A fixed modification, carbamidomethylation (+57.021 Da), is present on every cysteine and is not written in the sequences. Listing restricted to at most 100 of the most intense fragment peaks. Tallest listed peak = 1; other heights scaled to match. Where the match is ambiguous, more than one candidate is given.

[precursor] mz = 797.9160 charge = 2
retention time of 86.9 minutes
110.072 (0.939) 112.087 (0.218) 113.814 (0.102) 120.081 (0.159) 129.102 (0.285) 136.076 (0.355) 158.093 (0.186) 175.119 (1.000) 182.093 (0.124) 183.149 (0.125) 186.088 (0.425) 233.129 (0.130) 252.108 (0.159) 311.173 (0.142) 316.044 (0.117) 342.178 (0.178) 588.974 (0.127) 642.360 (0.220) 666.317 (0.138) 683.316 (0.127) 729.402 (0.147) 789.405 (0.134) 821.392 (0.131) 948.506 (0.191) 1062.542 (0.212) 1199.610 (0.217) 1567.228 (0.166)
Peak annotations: y1 at 175.12, y9 at 948.51, y10 at 1062.54, y11 at 1199.61, b2 at 186.09, a2 at 158.09, p-NH3^2 at 789.41, H immonium at 110.07, R-NH3 immonium at 112.09
Candidate: ANPLHNALMNSSAVR
Assignment confidence: 0.90
Mods: none
Chemical formula: C66H111N23O21S
Theoretical neutral mass: 1593.8046 Da
Mass error: +8.1 ppm
Matched intensity: 55%
Bond coverage: 5 of 14
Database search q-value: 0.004
Observed mass: 1593.817 Da
Residues the ladder does not order: A1-N2, P3-L4, A7-V14

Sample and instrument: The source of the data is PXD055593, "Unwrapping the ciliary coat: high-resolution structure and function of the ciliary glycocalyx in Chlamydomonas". Sample source (organism): Chlamydomonas reinhardtii. Recorded for this sample: strain: M32; genotype: wild type; material: isolated cilia. Digestion was done with trypsin. Acquisition details: instrument Q Exactive HF, fragmentation HCD.